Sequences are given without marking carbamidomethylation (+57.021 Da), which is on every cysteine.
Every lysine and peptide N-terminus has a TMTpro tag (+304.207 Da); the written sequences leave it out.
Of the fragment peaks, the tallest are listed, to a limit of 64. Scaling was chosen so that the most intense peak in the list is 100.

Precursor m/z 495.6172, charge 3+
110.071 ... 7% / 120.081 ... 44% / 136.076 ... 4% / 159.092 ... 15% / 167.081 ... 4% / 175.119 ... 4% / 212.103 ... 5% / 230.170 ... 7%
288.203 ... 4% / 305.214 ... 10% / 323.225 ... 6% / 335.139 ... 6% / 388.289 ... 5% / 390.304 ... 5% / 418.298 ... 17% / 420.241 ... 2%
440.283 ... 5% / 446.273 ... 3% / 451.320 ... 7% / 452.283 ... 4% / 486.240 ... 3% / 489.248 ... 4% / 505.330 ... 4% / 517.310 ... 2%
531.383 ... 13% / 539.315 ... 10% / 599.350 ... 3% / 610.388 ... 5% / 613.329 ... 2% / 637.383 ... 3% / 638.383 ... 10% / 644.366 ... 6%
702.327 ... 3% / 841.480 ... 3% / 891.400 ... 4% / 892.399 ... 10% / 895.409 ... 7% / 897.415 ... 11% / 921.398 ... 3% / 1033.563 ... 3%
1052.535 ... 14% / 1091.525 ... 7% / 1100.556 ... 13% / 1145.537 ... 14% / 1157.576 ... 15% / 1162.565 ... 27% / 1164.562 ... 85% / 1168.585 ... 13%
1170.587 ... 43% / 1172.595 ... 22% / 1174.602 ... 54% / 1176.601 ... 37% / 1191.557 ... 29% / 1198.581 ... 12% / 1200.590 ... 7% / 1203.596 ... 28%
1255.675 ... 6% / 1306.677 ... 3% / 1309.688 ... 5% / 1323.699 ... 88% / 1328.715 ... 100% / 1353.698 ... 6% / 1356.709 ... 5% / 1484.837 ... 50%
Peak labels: none
Proposed peptide: no reliable match

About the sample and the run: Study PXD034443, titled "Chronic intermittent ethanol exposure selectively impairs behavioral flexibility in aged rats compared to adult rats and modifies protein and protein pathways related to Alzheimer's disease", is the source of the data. Organism of origin: Rattus norvegicus. Protease: trypsin. Instrument for these spectra: Q Exactive HF.